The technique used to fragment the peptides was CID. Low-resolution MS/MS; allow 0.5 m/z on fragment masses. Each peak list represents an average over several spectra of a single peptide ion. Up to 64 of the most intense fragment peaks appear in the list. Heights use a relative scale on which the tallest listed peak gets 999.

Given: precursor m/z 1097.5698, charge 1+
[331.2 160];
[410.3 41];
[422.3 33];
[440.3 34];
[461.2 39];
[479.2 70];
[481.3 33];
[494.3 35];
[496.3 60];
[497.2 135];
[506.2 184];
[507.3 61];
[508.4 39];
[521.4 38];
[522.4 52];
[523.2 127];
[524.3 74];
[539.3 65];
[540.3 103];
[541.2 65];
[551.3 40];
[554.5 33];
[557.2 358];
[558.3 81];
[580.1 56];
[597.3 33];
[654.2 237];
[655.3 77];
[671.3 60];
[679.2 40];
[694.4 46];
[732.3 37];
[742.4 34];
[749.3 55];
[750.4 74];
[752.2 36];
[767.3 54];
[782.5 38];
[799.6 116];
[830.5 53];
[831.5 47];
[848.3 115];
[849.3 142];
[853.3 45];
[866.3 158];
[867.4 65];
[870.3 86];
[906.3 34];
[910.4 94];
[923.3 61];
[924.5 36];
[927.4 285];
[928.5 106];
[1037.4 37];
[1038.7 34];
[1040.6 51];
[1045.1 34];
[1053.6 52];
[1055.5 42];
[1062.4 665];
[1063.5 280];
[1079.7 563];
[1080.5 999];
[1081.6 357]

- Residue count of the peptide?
  12 residues.

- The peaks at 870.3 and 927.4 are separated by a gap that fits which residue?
  With a residue mass of 57.0, glycine (G) matches the gap of 57.1.

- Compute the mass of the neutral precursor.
  1096.563 Da, obtained as 1 × (m/z − 1.00728).

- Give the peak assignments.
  {"331.2": "y3 +VGR", "557.2": "y5 +PE", "870.3": "y9", "927.4": "y10 +G", "866.3": "b10", "540.3": "y5-NH3", "654.2": "y6-NH3", "910.4": "y10-NH3", "523.2": "b7-H2O", "848.3": "b10-H2O", "1079.7": "p-H2O", "1080.5": "p-NH3", "558.3": "y5 M+1", "655.3": "y6-NH3 M+1", "867.4": "b10 M+1", "928.5": "y10 M+1"}

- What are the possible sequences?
    GLGAGANPEVGR, probability 99%

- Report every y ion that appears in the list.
  y3, y5, y9 and y10.

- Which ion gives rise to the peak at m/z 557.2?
  m/z 557.2 is y5: the last 5 residues (PEVGR), charge 1+.